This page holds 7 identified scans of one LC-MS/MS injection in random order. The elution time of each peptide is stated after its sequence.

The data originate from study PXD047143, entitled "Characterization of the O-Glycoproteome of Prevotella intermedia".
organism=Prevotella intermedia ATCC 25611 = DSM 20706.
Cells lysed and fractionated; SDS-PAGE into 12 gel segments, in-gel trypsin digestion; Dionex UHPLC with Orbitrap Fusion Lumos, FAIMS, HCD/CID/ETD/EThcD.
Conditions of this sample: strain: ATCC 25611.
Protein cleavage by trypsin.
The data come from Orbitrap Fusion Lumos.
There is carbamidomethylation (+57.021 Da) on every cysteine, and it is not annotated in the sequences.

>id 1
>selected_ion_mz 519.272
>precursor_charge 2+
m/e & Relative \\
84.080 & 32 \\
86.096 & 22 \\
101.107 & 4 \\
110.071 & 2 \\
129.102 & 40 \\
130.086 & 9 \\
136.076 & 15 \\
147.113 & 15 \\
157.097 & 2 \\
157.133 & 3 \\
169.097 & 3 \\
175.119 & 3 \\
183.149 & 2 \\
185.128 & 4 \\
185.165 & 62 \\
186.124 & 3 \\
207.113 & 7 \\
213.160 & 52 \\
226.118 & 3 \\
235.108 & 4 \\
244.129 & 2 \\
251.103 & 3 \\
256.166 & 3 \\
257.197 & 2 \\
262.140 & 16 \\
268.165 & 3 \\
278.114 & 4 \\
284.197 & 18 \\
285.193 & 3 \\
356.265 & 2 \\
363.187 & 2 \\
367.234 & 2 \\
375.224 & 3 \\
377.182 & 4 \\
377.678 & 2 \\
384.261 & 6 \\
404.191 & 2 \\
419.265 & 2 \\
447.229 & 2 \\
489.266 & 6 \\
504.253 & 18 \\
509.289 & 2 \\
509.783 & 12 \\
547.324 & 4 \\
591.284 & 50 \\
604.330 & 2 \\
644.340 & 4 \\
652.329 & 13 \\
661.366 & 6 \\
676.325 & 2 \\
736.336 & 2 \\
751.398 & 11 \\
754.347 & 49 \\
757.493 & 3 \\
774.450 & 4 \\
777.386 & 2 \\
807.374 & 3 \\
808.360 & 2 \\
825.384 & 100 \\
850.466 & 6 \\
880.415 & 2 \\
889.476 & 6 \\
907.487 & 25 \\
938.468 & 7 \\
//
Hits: {"VLAYSGGNTR": "very strong"}
Identified fragments: 175.12: y1+ | 447.23: y4+ | 504.25: y5+ | 591.28: y6+ | 754.35: y7+ | 377.68: y7++ | 825.38: y8+ | 938.47: y9+ | 213.16: b2+ | 284.20: b3+ | 736.34: y7-H2O+ | 807.37: y8-H2O+ | 808.36: y8-NH3+ | 404.19: y8-H2O++ | 185.17: a2+ | 157.13: int(LA-CO) | 185.13: int(LA) | 207.11: int(AY-CO) | 235.11: int(AY) | 251.10: int(YS) | 86.10: Imm-L/I | 136.08: Imm-Y
Probably co-isolated: KGVVYNIDK (2+, m/z 518.29): 147.11: y1+ | 186.12: b2+ | 262.14: y2+ | 285.19: b3+ | 375.22: y3+ | 384.26: b4+ | 489.27: y4+ | 547.32: b5+ | 652.33: y5+ | 661.37: b6+ | 751.40: y6+ | 774.45: b7+ | 850.47: y7+ | 889.48: b8+ | 907.49: y8+
tR = 23.9 min

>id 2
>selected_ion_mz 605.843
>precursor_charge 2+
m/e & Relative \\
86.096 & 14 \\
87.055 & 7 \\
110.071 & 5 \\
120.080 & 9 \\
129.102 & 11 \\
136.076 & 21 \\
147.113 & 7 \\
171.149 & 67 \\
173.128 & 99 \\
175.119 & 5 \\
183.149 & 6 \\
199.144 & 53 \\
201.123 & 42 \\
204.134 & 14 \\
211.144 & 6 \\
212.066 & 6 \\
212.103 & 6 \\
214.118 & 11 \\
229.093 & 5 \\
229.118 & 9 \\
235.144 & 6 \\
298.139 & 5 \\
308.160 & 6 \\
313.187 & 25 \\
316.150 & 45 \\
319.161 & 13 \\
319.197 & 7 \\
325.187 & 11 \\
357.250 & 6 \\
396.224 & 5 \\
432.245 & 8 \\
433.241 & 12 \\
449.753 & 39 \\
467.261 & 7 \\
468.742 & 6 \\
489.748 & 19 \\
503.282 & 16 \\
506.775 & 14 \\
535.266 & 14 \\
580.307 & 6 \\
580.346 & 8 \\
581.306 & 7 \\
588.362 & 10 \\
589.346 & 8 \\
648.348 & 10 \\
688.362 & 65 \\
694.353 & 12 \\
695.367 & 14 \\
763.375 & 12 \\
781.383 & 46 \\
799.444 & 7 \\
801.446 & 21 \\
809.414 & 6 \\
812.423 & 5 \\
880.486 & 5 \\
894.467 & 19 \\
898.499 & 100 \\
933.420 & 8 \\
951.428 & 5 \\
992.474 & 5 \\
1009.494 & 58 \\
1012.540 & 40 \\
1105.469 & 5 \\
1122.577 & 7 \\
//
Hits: {"VVNPLGQAIDGK": "very strong"}
Identified fragments: 147.11: y1+ | 204.13: y2+ | 319.16: y3+ | 432.25: y4+ | 503.28: y5+ | 688.36: y7+ | 801.45: y8+ | 898.50: y9+ | 449.75: y9++ | 1012.54: y10+ | 506.78: y10++ | 199.14: b2+ | 313.19: b3+ | 580.35: b6+ | 129.10: y1-H2O+ | 880.49: y9-H2O+ | 171.15: a2+ | 183.15: int(PL-CO) | 211.14: int(PL) | 212.10: int(NP) | 214.12: int(VN) | 229.12: int(ID) | 325.19: int(NPL) | 396.22: int(PLGQ) | 467.26: int(PLGQA) | 86.10: Imm-L/I | 87.06: Imm-N
Probably co-isolated: SLDLSNFNTAK (2+, m/z 605.31): 201.12: b2+ | 316.15: b3+ | 319.20: y3+ | 433.24: y4+ | 580.31: y5+ | 694.35: y6+ | 781.38: y7+ | 894.47: y8+ | 992.47: b9+ | 1009.49: y9+ | 1122.58: y10+
tR = 37.3 min

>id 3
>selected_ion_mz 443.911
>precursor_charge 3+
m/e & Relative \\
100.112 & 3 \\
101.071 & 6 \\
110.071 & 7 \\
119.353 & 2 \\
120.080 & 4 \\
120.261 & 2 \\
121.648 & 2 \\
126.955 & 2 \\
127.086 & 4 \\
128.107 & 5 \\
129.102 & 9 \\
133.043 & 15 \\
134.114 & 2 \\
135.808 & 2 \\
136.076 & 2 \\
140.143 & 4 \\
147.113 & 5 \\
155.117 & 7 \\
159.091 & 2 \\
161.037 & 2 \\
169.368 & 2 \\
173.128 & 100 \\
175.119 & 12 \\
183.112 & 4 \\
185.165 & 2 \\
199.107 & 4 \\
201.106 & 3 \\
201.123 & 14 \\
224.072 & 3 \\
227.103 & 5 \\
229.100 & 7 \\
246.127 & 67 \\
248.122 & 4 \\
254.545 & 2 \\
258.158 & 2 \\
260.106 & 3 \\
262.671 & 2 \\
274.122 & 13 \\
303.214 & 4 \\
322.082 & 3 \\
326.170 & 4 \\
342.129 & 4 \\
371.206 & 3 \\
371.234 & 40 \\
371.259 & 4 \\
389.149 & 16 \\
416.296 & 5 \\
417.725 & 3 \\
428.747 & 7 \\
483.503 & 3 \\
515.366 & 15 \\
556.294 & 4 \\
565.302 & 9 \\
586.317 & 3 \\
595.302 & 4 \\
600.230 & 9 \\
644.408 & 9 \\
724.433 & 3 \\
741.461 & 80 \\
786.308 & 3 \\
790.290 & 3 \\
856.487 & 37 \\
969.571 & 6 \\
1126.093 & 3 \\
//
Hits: {"TVCIDPEVIKR": "very strong"}
Identified fragments: 175.12: y1+ | 303.21: y2+ | 416.30: y3+ | 515.37: y4+ | 644.41: y5+ | 741.46: y6+ | 371.23: y6++ | 856.49: y7+ | 428.75: y7++ | 969.57: y8+ | 565.30: y9++ | 201.12: b2+ | 724.43: y6-NH3+ | 556.29: y9-H2O++ | 183.11: b2-H2O+ | 173.13: a2+ | 199.11: int(PE-CO) | 227.10: int(PE) | 246.13: int(CI-CO) | 260.11: int(VC) | 274.12: int(CI) | 326.17: int(IDP) | 342.13: int(DPE) | 389.15: int(CID) | 133.04: Imm-C(cam)
tR = 31.9 min

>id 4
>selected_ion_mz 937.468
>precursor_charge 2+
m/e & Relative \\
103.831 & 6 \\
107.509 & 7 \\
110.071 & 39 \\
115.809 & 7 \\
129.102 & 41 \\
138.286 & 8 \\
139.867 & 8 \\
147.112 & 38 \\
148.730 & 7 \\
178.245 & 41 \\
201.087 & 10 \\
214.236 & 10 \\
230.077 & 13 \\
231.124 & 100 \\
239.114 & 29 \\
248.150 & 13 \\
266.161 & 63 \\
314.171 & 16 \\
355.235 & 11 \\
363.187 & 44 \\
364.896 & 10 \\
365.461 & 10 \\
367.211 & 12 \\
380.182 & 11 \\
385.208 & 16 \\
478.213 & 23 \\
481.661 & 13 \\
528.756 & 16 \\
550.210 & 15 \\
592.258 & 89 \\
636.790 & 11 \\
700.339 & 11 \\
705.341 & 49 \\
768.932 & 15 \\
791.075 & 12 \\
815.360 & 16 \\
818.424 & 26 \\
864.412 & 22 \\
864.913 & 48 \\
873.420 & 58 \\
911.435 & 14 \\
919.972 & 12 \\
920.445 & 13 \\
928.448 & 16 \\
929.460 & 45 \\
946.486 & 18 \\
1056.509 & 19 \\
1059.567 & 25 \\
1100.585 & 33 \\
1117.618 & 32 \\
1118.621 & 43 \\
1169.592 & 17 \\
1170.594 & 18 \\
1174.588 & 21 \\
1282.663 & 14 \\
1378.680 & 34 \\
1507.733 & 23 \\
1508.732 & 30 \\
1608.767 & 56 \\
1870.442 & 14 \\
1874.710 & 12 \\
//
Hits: {"KHTEGFDIQLINDSEK": "very strong"}
Identified fragments: 147.11: y1+ | 363.19: y3+ | 478.21: y4+ | 592.26: y5+ | 705.34: y6+ | 818.42: y7+ | 946.49: y8+ | 1059.57: y9+ | 1174.59: y10+ | 1378.68: y12+ | 1507.73: y13+ | 1608.77: y14+ | 873.42: y15++ | 266.16: b2+ | 367.21: b3+ | 700.34: b6+ | 815.36: b7+ | 928.45: b8+ | 1056.51: b9+ | 528.76: b9++ | 1169.59: b10+ | 1282.66: b11+ | 864.41: b15++ | 129.10: y1-H2O+ | 929.46: y8-NH3+ | 864.91: y15-NH3++ | 248.15: b2-H2O+ | 911.44: b8-NH3+ | 230.08: int(ND) | 239.11: int(HT) | 355.24: int(IQL) | 110.07: Imm-H | 1170.59: b10+ isotope | 1508.73: y13+ isotope
tR = 33.9 min

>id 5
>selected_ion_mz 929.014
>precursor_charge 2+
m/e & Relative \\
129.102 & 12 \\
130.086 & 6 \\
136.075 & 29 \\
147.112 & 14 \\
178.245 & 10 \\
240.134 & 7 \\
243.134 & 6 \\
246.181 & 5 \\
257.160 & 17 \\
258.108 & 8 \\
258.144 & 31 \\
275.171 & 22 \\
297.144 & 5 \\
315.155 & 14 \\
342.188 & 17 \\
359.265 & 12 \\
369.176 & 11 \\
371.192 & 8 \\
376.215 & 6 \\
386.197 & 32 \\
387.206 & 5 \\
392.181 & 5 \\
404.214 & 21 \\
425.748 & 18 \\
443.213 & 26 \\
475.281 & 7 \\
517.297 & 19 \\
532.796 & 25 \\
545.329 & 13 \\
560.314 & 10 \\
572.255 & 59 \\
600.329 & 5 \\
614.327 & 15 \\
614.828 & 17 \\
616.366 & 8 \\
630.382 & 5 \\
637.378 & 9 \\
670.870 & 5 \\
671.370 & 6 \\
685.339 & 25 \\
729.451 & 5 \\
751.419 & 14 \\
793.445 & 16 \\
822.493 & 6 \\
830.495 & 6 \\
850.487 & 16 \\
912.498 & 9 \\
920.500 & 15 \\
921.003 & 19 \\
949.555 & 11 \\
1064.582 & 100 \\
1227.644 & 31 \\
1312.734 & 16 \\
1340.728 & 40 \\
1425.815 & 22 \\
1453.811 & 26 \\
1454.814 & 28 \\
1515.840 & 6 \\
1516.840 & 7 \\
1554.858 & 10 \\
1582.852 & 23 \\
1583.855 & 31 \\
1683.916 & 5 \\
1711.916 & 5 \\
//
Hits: {"NARPVVNVVDYLIEQK": "very strong"}
Identified fragments: 147.11: y1+ | 275.17: y2+ | 404.21: y3+ | 517.30: y4+ | 630.38: y5+ | 793.45: y6+ | 1515.84: y13+ | 342.19: b3+ | 637.38: b6+ | 751.42: b7+ | 850.49: b8+ | 425.75: b8++ | 949.56: b9+ | 475.28: b9++ | 1064.58: b10+ | 532.80: b10++ | 1227.64: b11+ | 614.33: b11++ | 1340.73: b12+ | 670.87: b12++ | 1453.81: b13+ | 1582.85: b14+ | 129.10: y1-H2O+ | 130.09: y1-NH3+ | 257.16: y2-H2O+ | 258.14: y2-NH3+ | 822.49: a8+ | 1312.73: a12+ | 1425.82: a13+ | 1554.86: a14+ | 920.50: precursor-NH3++ | 243.13: int(IE) | 258.11: int(EQ) | 371.19: int(IEQ) | 392.18: int(DYL) | 136.08: Imm-Y | 614.83: b11++ isotope | 671.37: b12++ isotope | 921.00: precursor-NH3++ isotope | 1454.81: b13+ isotope | 1516.84: y13+ isotope | 1583.86: b14+ isotope
tR = 45.8 min

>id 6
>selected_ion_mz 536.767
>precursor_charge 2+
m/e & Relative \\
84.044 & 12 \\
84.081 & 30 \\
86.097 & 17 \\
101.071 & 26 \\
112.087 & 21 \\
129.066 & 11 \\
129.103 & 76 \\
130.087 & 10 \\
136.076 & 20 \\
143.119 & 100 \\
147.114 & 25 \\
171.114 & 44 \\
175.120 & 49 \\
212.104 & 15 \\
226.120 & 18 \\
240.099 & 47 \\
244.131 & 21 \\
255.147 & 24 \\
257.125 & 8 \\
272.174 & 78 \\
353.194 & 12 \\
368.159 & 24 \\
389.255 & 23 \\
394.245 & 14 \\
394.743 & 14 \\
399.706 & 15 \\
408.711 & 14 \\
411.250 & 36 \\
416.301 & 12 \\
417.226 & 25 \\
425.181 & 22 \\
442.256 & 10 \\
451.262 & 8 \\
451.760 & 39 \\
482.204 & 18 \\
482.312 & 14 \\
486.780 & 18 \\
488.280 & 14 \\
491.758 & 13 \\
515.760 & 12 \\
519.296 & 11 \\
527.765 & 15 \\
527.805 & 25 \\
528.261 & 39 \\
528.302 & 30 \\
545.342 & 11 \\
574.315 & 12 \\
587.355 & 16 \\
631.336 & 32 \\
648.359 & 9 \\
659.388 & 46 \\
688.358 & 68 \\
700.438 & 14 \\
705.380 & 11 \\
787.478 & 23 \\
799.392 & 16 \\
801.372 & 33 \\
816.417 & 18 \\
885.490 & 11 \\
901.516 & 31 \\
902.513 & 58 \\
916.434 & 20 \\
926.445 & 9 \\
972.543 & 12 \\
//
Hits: {"(-17.03)-QQQGGYRPR": "very strong"}
Identified fragments: 175.12: y1+ | 272.17: y2+ | 648.36: y5+ | 705.38: y6+ | 353.19: y6++ | 417.23: y7++ | 240.10: b2+ | 368.16: b3+ | 425.18: b4+ | 482.20: b5+ | 801.37: b7+ | 255.15: y2-NH3+ | 411.25: y3-NH3+ | 574.32: y4-NH3+ | 631.34: y5-NH3+ | 688.36: y6-NH3+ | 816.42: y7-NH3+ | 408.71: y7-NH3++ | 84.04: a1+ | 212.10: a2+ | 527.77: precursor-H2O++ | 528.26: precursor-NH3++ | 257.13: int(QQ) | 101.07: Imm-Q | 112.09: Imm-R-NH3 | 136.08: Imm-Y
Probably co-isolated: GIDKNEIKR (2+, m/z 536.81): 171.11: b2+ | 416.30: y3+ | 545.34: y4+ | 659.39: y5+ | 902.51: y7+
tR = 20.1 min

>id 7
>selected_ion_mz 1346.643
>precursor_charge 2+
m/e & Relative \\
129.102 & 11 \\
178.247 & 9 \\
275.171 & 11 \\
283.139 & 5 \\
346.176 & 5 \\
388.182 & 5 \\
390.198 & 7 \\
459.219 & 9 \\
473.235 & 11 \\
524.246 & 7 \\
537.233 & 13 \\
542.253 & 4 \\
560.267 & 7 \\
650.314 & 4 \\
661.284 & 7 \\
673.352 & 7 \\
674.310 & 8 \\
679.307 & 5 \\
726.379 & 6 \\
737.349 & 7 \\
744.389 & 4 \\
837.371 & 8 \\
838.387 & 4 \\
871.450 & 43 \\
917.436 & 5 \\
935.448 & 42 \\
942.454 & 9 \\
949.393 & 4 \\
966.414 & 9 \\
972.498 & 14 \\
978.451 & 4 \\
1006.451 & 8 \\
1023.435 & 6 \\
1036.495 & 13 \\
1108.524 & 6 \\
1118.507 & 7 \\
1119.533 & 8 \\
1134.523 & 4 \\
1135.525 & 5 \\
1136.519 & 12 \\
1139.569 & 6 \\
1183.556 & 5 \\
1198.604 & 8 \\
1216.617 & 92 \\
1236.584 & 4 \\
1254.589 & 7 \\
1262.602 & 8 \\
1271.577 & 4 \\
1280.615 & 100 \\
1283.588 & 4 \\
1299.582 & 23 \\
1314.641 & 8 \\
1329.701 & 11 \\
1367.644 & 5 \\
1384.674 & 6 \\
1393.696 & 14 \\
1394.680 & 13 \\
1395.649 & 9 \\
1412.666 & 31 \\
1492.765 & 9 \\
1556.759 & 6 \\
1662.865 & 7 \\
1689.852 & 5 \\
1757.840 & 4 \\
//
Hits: {"ASDGKTNYEGLYIPFTPTSIM(+15.99)DGAK": "very strong"}
Identified fragments: 275.17: y3+ | 390.20: y4+ | 537.23: y5+ | 650.31: y6+ | 737.35: y7+ | 935.45: y9+ | 1036.50: y10+ | 1183.56: y11+ | 1280.62: y12+ | 1393.70: y13+ | 1556.76: y14+ | 459.22: b5+ | 560.27: b6+ | 674.31: b7+ | 837.37: b8+ | 966.41: b9+ | 1023.44: b10+ | 1136.52: b11+ | 1299.58: b12+ | 1412.67: b13+ | 1757.84: b16+ | 129.10: y1-H2O+ | 473.24: y5-CH4SO+ | 673.35: y7-CH4SO+ | 871.45: y9-CH4SO+ | 917.44: y9-H2O+ | 972.50: y10-CH4SO+ | 1216.62: y12-CH4SO+ | 1262.60: y12-H2O+ | 1329.70: y13-CH4SO+ | 1492.77: y14-CH4SO+ | 1662.87: y16-CH4SO+ | 1108.52: y20-H2O++ | 542.25: b6-H2O+ | 949.39: b9-NH3+ | 1118.51: b11-H2O+ | 1395.65: b13-NH3+ | 1384.67: a13+ | 1314.64: precursor-CH4SO++ | 346.18: int(PFT) | 388.18: int(SDGK) | 661.28: int(PTSIM(+15.99)D)
tR = 48.0 min